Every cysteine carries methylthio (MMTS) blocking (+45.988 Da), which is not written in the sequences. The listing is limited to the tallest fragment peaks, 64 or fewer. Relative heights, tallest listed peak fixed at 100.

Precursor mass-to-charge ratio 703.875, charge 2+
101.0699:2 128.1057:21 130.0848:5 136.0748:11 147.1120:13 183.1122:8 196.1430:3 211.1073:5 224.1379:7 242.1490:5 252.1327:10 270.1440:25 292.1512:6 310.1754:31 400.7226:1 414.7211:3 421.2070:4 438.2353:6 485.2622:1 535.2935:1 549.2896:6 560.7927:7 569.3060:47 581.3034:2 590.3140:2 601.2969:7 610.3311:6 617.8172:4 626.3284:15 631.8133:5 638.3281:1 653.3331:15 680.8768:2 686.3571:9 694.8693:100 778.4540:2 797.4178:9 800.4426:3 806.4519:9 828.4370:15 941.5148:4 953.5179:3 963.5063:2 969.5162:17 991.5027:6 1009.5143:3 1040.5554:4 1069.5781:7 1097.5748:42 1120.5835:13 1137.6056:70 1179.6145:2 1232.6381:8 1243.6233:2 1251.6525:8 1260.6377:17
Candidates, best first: {"(ac)-LNPSRPVYQYK": "moderate"}
Measured neutral mass: 1405.735 Da
Peak annotations:
147.1120  y1
310.1754  y2
438.2353  y3
601.2969  y4
797.4178  y6
953.5179  y7
1040.5554  y8
1137.6056  y9
569.3060  y9++
1251.6525  y10
626.3284  y10++
270.1440  b2
610.3311  b5
806.4519  b7
969.5162  b8
485.2622  b8++
1097.5748  b9
549.2896  b9++
1260.6377  b10
130.0848  y1-NH3
421.2070  y3-NH3
1120.5835  y9-NH3
560.7927  y9-NH3++
617.8172  y10-NH3++
252.1327  b2-H2O
1243.6233  b10-NH3
128.1057  a1
242.1490  a2
778.4540  a7
941.5148  a8
1069.5781  a9
1232.6381  a10
694.8693  precursor-H2O++
101.0699  immonium Q
136.0748  immonium Y

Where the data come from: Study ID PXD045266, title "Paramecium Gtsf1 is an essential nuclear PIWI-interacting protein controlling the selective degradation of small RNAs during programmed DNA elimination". The sample originates from Paramecium triaurelia. Experimental condition: strain: 51; material: whole cells; time: about 1.5 h before onset of autogamy; extract: anti-FLAG immunoprecipitation. Enzyme: trypsin. Instrument for these spectra: LTQ Orbitrap Elite.